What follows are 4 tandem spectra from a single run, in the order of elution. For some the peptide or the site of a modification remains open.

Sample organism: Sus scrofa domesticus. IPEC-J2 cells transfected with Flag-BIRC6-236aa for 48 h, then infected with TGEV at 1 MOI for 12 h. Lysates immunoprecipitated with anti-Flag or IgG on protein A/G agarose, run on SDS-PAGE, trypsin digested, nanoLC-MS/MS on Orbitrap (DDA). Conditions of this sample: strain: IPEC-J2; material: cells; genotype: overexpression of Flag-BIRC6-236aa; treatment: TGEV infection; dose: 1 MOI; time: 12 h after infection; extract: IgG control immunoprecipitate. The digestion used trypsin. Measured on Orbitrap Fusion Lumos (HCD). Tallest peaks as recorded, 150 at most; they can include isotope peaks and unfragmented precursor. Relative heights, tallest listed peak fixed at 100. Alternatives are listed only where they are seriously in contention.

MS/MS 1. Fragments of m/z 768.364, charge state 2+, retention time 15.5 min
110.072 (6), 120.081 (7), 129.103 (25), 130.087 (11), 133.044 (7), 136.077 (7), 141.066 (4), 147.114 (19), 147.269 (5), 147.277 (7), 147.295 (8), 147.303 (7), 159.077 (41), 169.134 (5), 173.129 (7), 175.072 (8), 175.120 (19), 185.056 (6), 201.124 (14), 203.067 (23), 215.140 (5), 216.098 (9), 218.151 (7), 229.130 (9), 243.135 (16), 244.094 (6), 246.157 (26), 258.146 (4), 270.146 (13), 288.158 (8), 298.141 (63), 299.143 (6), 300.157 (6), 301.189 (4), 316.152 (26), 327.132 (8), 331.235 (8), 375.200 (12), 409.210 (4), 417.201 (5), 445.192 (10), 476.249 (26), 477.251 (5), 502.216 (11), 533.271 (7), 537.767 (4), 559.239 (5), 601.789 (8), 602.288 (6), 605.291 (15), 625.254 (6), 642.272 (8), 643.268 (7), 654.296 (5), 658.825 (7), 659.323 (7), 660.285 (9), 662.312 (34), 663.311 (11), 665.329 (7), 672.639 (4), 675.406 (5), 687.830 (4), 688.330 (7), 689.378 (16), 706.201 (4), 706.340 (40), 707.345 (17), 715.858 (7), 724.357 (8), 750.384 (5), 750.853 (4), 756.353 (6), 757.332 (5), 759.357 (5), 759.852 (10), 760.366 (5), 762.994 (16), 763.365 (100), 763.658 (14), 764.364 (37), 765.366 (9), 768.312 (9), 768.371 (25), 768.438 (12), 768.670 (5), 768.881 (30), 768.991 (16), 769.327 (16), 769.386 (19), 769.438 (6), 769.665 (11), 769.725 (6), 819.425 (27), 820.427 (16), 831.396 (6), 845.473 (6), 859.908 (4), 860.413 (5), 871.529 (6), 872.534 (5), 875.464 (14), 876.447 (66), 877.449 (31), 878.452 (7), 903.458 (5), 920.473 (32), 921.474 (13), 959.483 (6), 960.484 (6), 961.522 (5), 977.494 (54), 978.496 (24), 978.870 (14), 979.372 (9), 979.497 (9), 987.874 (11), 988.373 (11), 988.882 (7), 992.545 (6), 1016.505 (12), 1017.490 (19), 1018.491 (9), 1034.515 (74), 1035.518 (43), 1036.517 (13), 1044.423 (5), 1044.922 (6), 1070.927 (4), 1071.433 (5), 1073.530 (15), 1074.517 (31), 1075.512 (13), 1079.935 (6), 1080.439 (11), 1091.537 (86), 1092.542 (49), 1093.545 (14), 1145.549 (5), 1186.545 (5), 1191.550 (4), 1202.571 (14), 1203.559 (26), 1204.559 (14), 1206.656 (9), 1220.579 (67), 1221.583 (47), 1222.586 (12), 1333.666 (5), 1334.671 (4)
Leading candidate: DSLENTLTE(+57.02)TEAR
Chance of being right: 0.65
Explained peaks: 175.120 -> y1, 246.157 -> y2, 375.200 -> y3, 476.249 -> y4, 662.312 -> y5, 763.365 -> y6, 876.447 -> y7, 977.494 -> y8, 1091.537 -> y9, 1220.579 -> y10, 1333.666 -> y11, 203.067 -> b2, 316.152 -> b3, 445.192 -> b4, 559.239 -> b5, 660.285 -> b6, 229.130 -> y2-NH3, 959.483 -> y8-H2O, 1073.530 -> y9-H2O, 1074.517 -> y9-NH3, 1202.571 -> y10-H2O, 1203.559 -> y10-NH3, 601.789 -> y10-H2O²⁺, 658.825 -> y11-NH3²⁺, 185.056 -> b2-H2O, 298.141 -> b3-H2O, 642.272 -> b6-H2O, 175.072 -> a2, 288.158 -> a3, 417.201 -> a4, 759.357 -> precursor-H2O²⁺, 759.852 -> precursor-NH3²⁺, 768.371 -> precursor²⁺, 173.129 -> int SL-CO, 201.124 -> int SL, 215.140 -> int TL, 216.098 -> int NT, 243.135 -> int LE, 244.094 -> int EN, 299.143 -> b3-H2O M+1, 477.251 -> y4 M+1, 602.288 -> y10-H2O²⁺ M+1, 659.323 -> y11-NH3²⁺ M+1, 663.311 -> y5 M+1, 764.364 -> y6 M+1, 765.366 -> y6 M+2, 877.449 -> y7 M+1, 878.452 -> y7 M+2, 960.484 -> y8-H2O M+1, 978.496 -> y8 M+1, 979.497 -> y8 M+2, 1075.512 -> y9-NH3 M+1, 1092.542 -> y9 M+1, 1093.545 -> y9 M+2, 1204.559 -> y10-NH3 M+1, 1221.583 -> y10 M+1, 1222.586 -> y10 M+2, 1334.671 -> y11 M+1

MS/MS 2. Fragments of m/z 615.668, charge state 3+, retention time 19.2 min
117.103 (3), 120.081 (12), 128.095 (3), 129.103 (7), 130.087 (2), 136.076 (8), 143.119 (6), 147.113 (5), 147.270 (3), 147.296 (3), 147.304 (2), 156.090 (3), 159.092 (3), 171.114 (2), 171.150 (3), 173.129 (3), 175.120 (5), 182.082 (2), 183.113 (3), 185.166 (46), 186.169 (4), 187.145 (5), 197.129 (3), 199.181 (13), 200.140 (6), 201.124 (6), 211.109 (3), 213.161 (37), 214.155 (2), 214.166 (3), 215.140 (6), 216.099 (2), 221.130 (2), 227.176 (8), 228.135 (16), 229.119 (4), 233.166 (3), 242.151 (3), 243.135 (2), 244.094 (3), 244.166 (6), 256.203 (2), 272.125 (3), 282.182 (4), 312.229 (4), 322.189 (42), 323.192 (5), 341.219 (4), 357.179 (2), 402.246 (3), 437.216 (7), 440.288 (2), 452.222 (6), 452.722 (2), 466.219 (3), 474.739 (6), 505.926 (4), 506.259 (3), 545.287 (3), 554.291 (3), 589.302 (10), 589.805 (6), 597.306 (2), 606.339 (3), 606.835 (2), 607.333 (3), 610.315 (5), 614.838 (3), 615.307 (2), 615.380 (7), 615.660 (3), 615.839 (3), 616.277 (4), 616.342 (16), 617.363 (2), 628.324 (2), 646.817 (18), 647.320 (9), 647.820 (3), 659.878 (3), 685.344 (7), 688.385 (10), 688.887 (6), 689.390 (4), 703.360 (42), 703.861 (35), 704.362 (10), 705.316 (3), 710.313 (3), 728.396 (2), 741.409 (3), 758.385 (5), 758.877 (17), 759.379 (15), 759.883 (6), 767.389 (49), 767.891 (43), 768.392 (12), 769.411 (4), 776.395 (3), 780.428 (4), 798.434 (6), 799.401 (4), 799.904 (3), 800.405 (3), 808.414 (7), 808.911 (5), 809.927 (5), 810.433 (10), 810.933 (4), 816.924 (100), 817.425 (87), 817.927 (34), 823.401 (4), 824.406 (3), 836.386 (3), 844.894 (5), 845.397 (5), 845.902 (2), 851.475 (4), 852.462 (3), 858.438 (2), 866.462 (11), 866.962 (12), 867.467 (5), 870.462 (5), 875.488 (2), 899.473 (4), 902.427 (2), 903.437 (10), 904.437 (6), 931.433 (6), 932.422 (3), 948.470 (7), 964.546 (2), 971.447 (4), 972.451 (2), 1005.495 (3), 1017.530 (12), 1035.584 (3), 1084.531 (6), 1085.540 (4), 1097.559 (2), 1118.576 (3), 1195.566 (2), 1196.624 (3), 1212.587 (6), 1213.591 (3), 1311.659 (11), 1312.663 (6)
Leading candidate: LVVQIDNAKLAAD(+57.02)DFR
Chance of being right: 0.45
Close rivals: LVVQIDNAK(+57.02)LAADDFR, probability 0.25
The doubt is over which residue is modified.
Explained peaks (first sequence): 175.120 -> y1, 322.189 -> y2, 437.216 -> y3, 589.302 -> y10²⁺, 646.817 -> y11²⁺, 703.360 -> y12²⁺, 767.389 -> y13²⁺, 816.924 -> y14²⁺, 866.462 -> y15²⁺, 213.161 -> b2, 312.229 -> b3, 440.288 -> b4, 758.385 -> y13-H2O²⁺, 758.877 -> y13-NH3²⁺, 808.414 -> y14-NH3²⁺, 964.546 -> b9-NH3, 185.166 -> a2, 200.140 -> int AK, 201.124 -> int ID-CO, 214.155 -> int QI-CO, 216.099 -> int AD(+57.02)-CO, 228.135 -> int VQ, 229.119 -> int ID, 242.151 -> int QI, 244.094 -> int AD(+57.02), 341.219 -> int VQI, 357.179 -> int QID, 120.081 -> imm F, 186.169 -> a2 M+1, 214.166 -> b2 M+1, 323.192 -> y2 M+1, 589.805 -> y10²⁺ M+1, 647.320 -> y11²⁺ M+1, 647.820 -> y11²⁺ M+2, 703.861 -> y12²⁺ M+1, 704.362 -> y12²⁺ M+2, 759.379 -> y13-NH3²⁺ M+1, 759.883 -> y13-NH3²⁺ M+2, 767.891 -> y13²⁺ M+1, 768.392 -> y13²⁺ M+2, 808.911 -> y14-NH3²⁺ M+1, 817.425 -> y14²⁺ M+1, 817.927 -> y14²⁺ M+2, 866.962 -> y15²⁺ M+1, 867.467 -> y15²⁺ M+2

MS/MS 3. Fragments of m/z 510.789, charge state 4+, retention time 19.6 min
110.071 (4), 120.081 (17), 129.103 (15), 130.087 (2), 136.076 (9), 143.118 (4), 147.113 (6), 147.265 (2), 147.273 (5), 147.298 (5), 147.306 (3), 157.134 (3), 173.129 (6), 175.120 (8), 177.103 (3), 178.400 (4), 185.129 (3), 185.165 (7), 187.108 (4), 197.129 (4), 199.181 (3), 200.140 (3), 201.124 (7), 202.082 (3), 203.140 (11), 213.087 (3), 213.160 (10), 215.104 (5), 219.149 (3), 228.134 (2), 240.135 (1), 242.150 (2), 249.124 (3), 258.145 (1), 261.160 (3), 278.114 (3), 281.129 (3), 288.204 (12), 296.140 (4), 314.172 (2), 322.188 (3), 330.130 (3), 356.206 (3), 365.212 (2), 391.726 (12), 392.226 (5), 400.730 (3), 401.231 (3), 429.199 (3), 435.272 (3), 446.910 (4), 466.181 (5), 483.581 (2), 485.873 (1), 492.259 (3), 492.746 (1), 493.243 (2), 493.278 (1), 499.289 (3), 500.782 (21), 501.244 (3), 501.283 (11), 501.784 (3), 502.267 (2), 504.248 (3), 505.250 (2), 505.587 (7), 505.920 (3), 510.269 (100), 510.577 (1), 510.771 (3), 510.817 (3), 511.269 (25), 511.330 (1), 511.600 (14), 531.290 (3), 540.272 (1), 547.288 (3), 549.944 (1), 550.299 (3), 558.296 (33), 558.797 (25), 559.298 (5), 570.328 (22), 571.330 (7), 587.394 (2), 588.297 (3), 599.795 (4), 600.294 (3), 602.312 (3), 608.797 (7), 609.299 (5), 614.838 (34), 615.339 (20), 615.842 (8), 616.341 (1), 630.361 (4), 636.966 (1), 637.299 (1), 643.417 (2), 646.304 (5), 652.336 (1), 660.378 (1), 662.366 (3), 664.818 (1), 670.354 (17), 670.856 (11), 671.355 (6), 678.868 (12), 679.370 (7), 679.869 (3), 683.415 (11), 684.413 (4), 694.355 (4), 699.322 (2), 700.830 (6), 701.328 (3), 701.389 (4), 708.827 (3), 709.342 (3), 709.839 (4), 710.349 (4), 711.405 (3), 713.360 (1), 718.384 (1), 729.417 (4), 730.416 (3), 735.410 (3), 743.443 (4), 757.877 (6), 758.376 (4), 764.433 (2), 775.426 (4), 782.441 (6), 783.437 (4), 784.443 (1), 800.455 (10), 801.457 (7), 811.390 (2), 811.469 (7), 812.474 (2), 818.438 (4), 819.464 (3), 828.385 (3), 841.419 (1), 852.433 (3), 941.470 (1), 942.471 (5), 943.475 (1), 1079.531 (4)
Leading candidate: KQLEALQLDGGRLEAELR at M+1
Chance of being right: 0.90
Explained peaks: 175.120 -> y1, 288.204 -> y2, 500.782 -> y9²⁺, 558.296 -> y10²⁺, 614.838 -> y11²⁺, 678.868 -> y12²⁺, 735.410 -> y13²⁺, 499.289 -> b4, 570.328 -> b5, 683.415 -> b6, 811.469 -> b7, 670.354 -> y12-NH3²⁺, 240.135 -> b2-NH3, 120.081 -> b2-H2O²⁺, 314.172 -> int LEA, 330.130 -> int EAE, 501.283 -> y9²⁺ M+1, 501.784 -> y9²⁺ M+2, 558.797 -> y10²⁺ M+1, 559.298 -> y10²⁺ M+2, 571.330 -> b5 M+1, 615.339 -> y11²⁺ M+1, 615.842 -> y11²⁺ M+2, 616.341 -> y11²⁺ M+3, 670.856 -> y12-NH3²⁺ M+1, 671.355 -> y12-NH3²⁺ M+2, 679.370 -> y12²⁺ M+1, 679.869 -> y12²⁺ M+2, 684.413 -> b6 M+1, 812.474 -> b7 M+1

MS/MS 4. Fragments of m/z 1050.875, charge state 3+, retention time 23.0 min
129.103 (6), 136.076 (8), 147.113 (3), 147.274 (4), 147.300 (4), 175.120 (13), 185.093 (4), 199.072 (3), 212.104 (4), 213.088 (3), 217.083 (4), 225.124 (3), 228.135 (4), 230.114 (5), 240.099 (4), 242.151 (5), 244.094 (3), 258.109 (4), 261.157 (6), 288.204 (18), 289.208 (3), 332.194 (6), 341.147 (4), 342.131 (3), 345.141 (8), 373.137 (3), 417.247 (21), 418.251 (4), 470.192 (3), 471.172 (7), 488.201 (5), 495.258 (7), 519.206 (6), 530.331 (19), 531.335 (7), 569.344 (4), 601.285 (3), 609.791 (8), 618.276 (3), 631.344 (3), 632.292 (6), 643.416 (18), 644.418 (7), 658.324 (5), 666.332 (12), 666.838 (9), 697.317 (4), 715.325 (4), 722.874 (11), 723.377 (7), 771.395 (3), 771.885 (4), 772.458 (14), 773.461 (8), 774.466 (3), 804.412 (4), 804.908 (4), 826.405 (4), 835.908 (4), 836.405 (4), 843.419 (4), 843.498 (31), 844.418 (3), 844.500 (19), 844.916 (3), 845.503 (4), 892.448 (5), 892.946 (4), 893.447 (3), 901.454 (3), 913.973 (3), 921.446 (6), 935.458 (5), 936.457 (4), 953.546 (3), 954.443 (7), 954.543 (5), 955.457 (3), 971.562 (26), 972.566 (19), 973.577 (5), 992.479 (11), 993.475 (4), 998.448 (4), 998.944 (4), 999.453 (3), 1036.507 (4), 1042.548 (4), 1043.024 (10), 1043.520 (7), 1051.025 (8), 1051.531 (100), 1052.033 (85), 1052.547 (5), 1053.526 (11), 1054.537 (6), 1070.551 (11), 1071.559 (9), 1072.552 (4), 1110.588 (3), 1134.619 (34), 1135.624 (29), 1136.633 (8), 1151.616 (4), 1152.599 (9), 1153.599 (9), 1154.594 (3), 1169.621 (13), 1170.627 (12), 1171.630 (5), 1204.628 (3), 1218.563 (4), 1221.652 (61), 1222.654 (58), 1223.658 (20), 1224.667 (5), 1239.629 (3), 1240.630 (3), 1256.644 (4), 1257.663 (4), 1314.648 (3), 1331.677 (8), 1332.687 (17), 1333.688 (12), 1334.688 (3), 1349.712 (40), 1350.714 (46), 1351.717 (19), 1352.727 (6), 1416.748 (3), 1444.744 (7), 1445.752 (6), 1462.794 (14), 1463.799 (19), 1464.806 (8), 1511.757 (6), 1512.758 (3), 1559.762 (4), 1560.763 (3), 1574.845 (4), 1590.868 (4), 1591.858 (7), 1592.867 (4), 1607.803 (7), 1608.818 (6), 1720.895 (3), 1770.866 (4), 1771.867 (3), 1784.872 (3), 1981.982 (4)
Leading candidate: QTEELNKQVVSSSEQLQSYQAEIIELR at M+1
Chance of being right: 0.55
Close rivals: QTEELNKQVVSSSEQ(+0.98)LQSYQAEIIELR, probability 0.35
Explained peaks (first sequence): 175.120 -> y1, 288.204 -> y2, 417.247 -> y3, 530.331 -> y4, 643.416 -> y5, 772.458 -> y6, 843.498 -> y7, 971.562 -> y8, 1134.619 -> y9, 1221.652 -> y10, 1349.712 -> y11, 1462.794 -> y12, 1590.868 -> y13, 230.114 -> b2, 488.201 -> b4, 601.285 -> b5, 715.325 -> b6, 843.419 -> b7, 1070.551 -> b9, 1169.621 -> b10, 1256.644 -> b11, 1559.762 -> b14, 953.546 -> y8-H2O, 1204.628 -> y10-NH3, 1332.687 -> y11-NH3, 212.104 -> b2-H2O, 213.088 -> b2-NH3, 341.147 -> b3-H2O, 342.131 -> b3-NH3, 470.192 -> b4-H2O, 471.172 -> b4-NH3, 697.317 -> b6-H2O, 1053.526 -> b9-NH3, 1151.616 -> b10-H2O, 1152.599 -> b10-NH3, 1239.629 -> b11-NH3, 835.908 -> b15-NH3²⁺, 892.448 -> b16-NH3²⁺, 199.072 -> int SE-H2O, 217.083 -> int SE, 228.135 -> int LN, 240.099 -> int EQ-H2O, 242.151 -> int QL, 258.109 -> int EQ, 345.141 -> int SEQ, 136.076 -> imm Y, 289.208 -> y2 M+1, 418.251 -> y3 M+1, 531.335 -> y4 M+1, 644.418 -> y5 M+1, 773.461 -> y6 M+1, 774.466 -> y6 M+2, 836.405 -> b15-NH3²⁺ M+1, 844.418 -> b7 M+1, 844.500 -> y7 M+1, 845.503 -> y7 M+2, 892.946 -> b16-NH3²⁺ M+1, 893.447 -> b16-NH3²⁺ M+2, 954.543 -> y8-H2O M+1, 972.566 -> y8 M+1, 973.577 -> y8 M+2, 1054.537 -> b9-NH3 M+1, 1071.559 -> b9 M+1, 1135.624 -> y9 M+1, 1136.633 -> y9 M+2, 1153.599 -> b10-NH3 M+1, 1154.594 -> b10-NH3 M+2, 1170.627 -> b10 M+1, 1171.630 -> b10 M+2, 1222.654 -> y10 M+1, 1223.658 -> y10 M+2, 1224.667 -> y10 M+3, 1240.630 -> b11-NH3 M+1, 1333.688 -> y11-NH3 M+1, 1334.688 -> y11-NH3 M+2, 1350.714 -> y11 M+1, 1351.717 -> y11 M+2, 1352.727 -> y11 M+3, 1463.799 -> y12 M+1, 1464.806 -> y12 M+2, 1560.763 -> b14 M+1, 1591.858 -> y13 M+1, 1592.867 -> y13 M+2